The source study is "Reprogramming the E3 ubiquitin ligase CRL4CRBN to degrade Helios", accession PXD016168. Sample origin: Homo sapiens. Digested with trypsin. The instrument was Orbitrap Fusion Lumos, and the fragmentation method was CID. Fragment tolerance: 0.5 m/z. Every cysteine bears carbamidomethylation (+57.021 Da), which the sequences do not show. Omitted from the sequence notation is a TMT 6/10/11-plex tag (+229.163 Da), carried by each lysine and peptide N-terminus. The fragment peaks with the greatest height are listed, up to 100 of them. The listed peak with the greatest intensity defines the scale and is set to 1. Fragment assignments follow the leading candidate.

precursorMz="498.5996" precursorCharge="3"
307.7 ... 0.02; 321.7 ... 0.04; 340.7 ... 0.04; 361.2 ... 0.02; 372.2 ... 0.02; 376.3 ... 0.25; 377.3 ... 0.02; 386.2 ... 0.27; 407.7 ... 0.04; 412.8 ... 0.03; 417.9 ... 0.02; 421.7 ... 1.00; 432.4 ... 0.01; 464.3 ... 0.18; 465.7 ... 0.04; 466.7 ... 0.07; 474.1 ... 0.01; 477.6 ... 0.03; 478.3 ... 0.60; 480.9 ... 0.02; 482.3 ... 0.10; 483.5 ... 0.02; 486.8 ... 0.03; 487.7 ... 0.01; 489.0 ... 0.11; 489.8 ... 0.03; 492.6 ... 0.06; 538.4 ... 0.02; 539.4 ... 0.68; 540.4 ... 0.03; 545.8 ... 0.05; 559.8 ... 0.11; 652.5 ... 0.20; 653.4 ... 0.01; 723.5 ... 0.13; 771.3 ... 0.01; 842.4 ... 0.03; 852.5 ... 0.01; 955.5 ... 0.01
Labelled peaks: y1 +K 376.3, y2 +Y 539.4, y3 +L 652.5, y4 +A 723.5, b2 +DH 482.3, b3++ +C 321.7, b4 +E 771.3, b4++ 386.2, b5 +A 842.4, b5++ 421.7, b6 +L 955.5, b6++ 478.3, b7++ +Y 559.8, b2-H2O 464.3, b5-H2O++ 412.8, prec-H2O+++ 492.6, b2 isotope 483.5, y2 isotope 540.4, y3 isotope 653.4
First choice: DHCEALYK (prob. 99%)
Modifications: only the fixed ones | Molecular formula: C60[13C]8H106N14[15N]2O19S | Precursor mass error: +1.3 ppm | Explained intensity: 86% | Bond coverage: 6 of 7 | Species: Homo sapiens | Order taken from the database: D1-H2